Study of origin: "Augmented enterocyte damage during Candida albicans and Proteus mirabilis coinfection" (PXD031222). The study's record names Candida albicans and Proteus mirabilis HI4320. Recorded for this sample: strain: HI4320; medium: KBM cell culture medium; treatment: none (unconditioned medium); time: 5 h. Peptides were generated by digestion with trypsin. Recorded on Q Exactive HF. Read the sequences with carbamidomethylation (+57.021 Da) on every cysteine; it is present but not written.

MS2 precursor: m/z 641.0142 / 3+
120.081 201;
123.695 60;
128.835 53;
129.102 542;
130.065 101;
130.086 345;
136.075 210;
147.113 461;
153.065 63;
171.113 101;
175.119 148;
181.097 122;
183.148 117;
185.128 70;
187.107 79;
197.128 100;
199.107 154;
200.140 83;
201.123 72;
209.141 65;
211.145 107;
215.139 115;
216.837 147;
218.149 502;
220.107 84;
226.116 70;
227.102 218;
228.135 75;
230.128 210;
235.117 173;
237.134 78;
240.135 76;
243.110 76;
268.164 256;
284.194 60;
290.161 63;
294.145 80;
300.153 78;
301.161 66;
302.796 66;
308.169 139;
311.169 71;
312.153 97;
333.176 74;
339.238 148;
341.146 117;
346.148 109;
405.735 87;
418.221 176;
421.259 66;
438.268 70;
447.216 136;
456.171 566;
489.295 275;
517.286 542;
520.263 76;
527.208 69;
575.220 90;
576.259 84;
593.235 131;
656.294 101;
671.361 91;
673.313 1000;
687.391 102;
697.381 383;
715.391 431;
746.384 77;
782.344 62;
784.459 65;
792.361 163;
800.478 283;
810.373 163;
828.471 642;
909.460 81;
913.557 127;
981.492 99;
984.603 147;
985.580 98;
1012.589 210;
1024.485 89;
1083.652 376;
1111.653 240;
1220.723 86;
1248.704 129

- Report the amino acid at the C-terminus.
  K (lysine).

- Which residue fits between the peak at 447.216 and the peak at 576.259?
  The gap is 129.043, which matches glutamate (E), residue mass 129.043.

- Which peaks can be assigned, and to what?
  - y1 +K, 147.113
- y2 +A, 218.149
- y3 +D, 333.176
- y4 +N, 447.216
- y5 +E, 576.259
- y6 +P, 673.313
- y7 +H, 810.373
- b4, 418.221
- b5 +V, 517.286
- b7 +PT, 715.391
- b8 +L, 828.471
- b10 +IA, 1012.589
- b11 +V, 1111.653
- b12 +H, 1248.704
- y1-H2O, 129.102
- y1-NH3, 130.086
- y2-H2O, 200.140
- y2-NH3, 201.123
- y6-NH3, 656.294
- y7-H2O, 792.361
- b7-H2O, 697.381
- b8-H2O²⁺, 405.735
- a5, 489.295
- a7, 687.391
- a8, 800.478
- a12, 1220.723
- internal AV, 171.113
- internal PT-H2O, 181.097
- internal IA, 185.128
- internal VP, 197.128
- internal PT, 199.107
- internal VH-CO, 209.141
- internal TL, 215.139
- internal PE, 227.102
- internal HP, 235.117
- internal VH, 237.134
- internal IAV, 284.194
- internal AVH, 308.169
- internal PEN, 341.146
- internal PEND, 456.171
- internal PENDA, 527.208
- imm. F, 120.081

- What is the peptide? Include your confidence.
  RGFGVPTLIAVHPENDAK (almost certain)

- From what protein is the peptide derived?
  Ketol-acid reductoisomerase (NADP(+)) (ilvC, B4F1U6, Proteus mirabilis), residues 167 to 184.